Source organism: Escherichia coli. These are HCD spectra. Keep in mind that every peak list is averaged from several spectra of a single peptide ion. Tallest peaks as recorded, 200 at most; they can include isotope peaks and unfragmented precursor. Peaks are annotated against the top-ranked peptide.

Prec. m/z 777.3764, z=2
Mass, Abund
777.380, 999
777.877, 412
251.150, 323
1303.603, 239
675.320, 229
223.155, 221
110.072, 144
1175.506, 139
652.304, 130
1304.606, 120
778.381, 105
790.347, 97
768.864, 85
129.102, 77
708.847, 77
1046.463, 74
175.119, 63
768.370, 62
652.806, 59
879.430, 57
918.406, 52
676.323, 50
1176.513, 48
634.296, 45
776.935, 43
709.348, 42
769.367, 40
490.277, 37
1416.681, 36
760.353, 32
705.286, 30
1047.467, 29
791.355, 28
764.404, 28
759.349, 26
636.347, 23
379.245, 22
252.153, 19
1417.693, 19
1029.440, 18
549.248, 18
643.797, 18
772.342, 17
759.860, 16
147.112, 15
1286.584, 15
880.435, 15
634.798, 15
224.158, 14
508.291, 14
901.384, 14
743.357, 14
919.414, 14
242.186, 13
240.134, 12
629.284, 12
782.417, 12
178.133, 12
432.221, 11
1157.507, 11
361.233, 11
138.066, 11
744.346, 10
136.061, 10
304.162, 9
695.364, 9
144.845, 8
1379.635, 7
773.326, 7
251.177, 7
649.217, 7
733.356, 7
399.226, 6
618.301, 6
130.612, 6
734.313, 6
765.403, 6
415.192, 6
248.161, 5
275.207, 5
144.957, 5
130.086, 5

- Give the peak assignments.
  immonium H at 110.072, y1 at 175.119, a2 at 223.155, a2+i at 224.158, int LK at 242.186, b2 at 251.150, b2+i at 252.153, y2 at 304.162, b3-H2O at 361.233, b3 at 379.245, y3-NH3 at 415.192, y3 at 432.221, b4-H2O at 490.277, b4 at 508.291, y4 at 618.301, b5 at 636.347, y10-NH3(2+) at 643.797, y10(2+) at 652.304, y10(2+)+i at 652.806, y5 at 675.320, y5+i at 676.323, y11(2+) at 708.847, y11(2+)+i at 709.348, b6 at 764.404, b6+i at 765.403, precursor-H2O(2+) at 768.370, precursor-NH3(2+) at 768.864, precursor-NH3(2+)+i at 769.367, y6-H2O at 772.342, y6-NH3 at 773.326, precursor(2+) at 777.380, precursor(2+)+i at 777.877, precursor(2+)+2i at 778.381, y6 at 790.347, y6+i at 791.355, b7 at 879.430, b7+i at 880.435, y7-NH3 at 901.384, y7 at 918.406, y7+i at 919.414, y8-NH3 at 1029.440, y8 at 1046.463, y8+i at 1047.467, y9 at 1175.506, y9+i at 1176.513, y10-NH3 at 1286.584, y10 at 1303.603, y10+i at 1304.606, b11 at 1379.635, y11 at 1416.681, y11+i at 1417.693

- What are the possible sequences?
  HLKEQQN(deam)GWQER
ID confidence: secure, 99%

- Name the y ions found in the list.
  y1, y2, y3, y4, y5, y6, y7, y8, y9, y10 and y11.

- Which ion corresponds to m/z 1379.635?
  Peak at m/z 1379.635, assigned b11: the first 11 residues (HLKEQQNGWQE), charge 1+.

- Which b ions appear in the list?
  b2, b3, b4, b5, b6, b7 and b11.

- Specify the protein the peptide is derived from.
  Cell division protein ZapB (zapB, P0AF36), residues 59 to 70.